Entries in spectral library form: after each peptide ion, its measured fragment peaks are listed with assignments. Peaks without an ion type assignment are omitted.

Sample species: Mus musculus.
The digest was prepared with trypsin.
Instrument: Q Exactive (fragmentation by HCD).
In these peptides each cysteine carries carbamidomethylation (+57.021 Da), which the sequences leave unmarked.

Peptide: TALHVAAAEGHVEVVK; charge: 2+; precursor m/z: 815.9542
129.102|6844 (y1-H2O),
130.086|1300 (y1-NH3),
147.113|4376 (y1),
173.093|1059 (b2),
187.071|1430 (internal-EG),
209.140|1640 (internal-HV-CO),
237.135|2543 (internal-HV),
395.241|3772 (a4),
423.235|10000 (b4),
494.312|4165 (a5),
522.306|8485 (b5),
573.363|1770 (y5),
579.306|1733 (b12²⁺),
593.340|2439 (b6),
643.828|5174 (b13²⁺),
664.375|3112 (b7),
673.364|5543 (y13²⁺),
693.365|4595 (b14²⁺),
767.448|1902 (y7),
896.472|2332 (y8),
967.520|3442 (y9),
1038.555|3426 (y10),
1109.594|9141 (y11),
1208.670|4660 (y12),
1209.673|5028 (y12 isotope)
Certainty: 99%

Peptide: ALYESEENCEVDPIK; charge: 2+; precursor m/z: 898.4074
129.102|532 (y1-H2O),
130.087|612 (y1-NH3),
136.076|10000 (Imm-Y),
147.113|1925 (y1),
157.134|4263 (a2),
183.149|662 (internal-PI-CO),
185.128|3328 (b2),
189.087|321 (internal-ES-CO),
199.072|253 (internal-ES-H2O),
211.144|436 (internal-PI),
217.082|667 (internal-ES),
249.162|348 (internal-LY-CO),
260.197|383 (y2),
265.118|2773 (internal-YE-CO),
277.156|488 (internal-LY),
293.114|4783 (internal-YE),
328.112|415 (internal-ESE-H2O),
346.124|408 (internal-ESE),
348.192|2507 (b3),
357.250|6099 (y3),
362.135|586 (internal-YES-H2O),
380.145|891 (internal-YES),
406.200|435 (internal-LYE),
454.268|380 (y4-H2O),
472.277|3962 (y4),
477.236|974 (b4),
509.184|323 (internal-YESE),
571.343|986 (y5),
700.385|579 (y6),
797.839|566 (y13-NH3²⁺),
806.345|670 (y13²⁺),
860.420|1503 (y7),
889.887|380 (precursor-NH3²⁺),
974.457|2810 (y8),
1103.502|3374 (y9),
1232.542|2407 (y10),
1302.568|710 (y11-NH3),
1319.578|7495 (y11),
1430.607|1235 (y12-H2O),
1448.613|3010 (y12),
1611.703|1560 (y13)
Certainty: 99%

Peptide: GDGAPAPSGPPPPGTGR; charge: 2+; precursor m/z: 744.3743
141.103|760 (internal-AP-CO),
155.082|517 (internal-GP),
157.098|457 (internal-PS-CO),
169.097|2136 (internal-AP),
173.055|573 (b2),
175.119|1488 (y1),
185.094|687 (internal-PS),
195.113|416 (internal-PP),
226.119|610 (internal-GAP),
230.077|2795 (b3),
242.114|845 (internal-PSG),
273.120|1401 (a4),
283.104|500 (b4-H2O),
301.114|1897 (b4),
339.167|589 (internal-PSGP),
341.146|1204 (internal-DGAP),
389.715|1508 (y8²⁺),
398.169|639 (b5),
410.204|768 (internal-PAPSG),
418.220|533 (y9²⁺),
441.208|1245 (a6),
451.194|693 (b6-H2O),
469.205|1851 (b6),
487.265|553 (y5),
501.262|628 (y11-H2O²⁺),
510.268|10000 (y11²⁺),
545.780|837 (y12²⁺),
584.315|1328 (y6),
585.309|568 (y13-H2O²⁺),
594.313|6074 (y13²⁺),
681.371|1969 (y7),
778.419|3762 (y8),
835.442|1863 (y9),
922.473|911 (y10),
1001.509|836 (y11-H2O),
1019.526|8486 (y11),
1187.622|3328 (y13)
Certainty: 99%

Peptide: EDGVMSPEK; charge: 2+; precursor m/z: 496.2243
70.065|2698 (Imm-P),
72.081|10000 (Imm-V),
84.045|2524 (Imm-E-H2O),
84.081|2031 (Imm-K-NH3),
88.040|540 (Imm-D),
101.107|241 (Imm-K),
102.055|4202 (a1),
104.053|2644 (Imm-M),
129.102|5493 (y1-H2O),
130.086|1460 (y1-NH3),
147.113|2993 (y1),
157.097|806 (internal-GV),
185.092|618 (internal-SP),
199.108|558 (internal-PE-CO),
217.082|723 (a2),
219.080|431 (internal-MS),
227.067|2323 (b2-H2O),
227.101|1343 (internal-PE),
245.076|906 (b2),
258.145|541 (y2-H2O),
272.127|262 (internal-DGV),
276.156|651 (y2),
284.089|694 (b3-H2O),
302.098|893 (b3),
314.135|414 (internal-SPE),
373.209|5850 (y3),
383.156|2240 (b4-H2O),
442.227|488 (y4-H2O),
460.241|5269 (y4),
573.271|864 (y5-H2O),
591.281|7012 (y5),
747.372|1617 (y7)
Certainty: 99%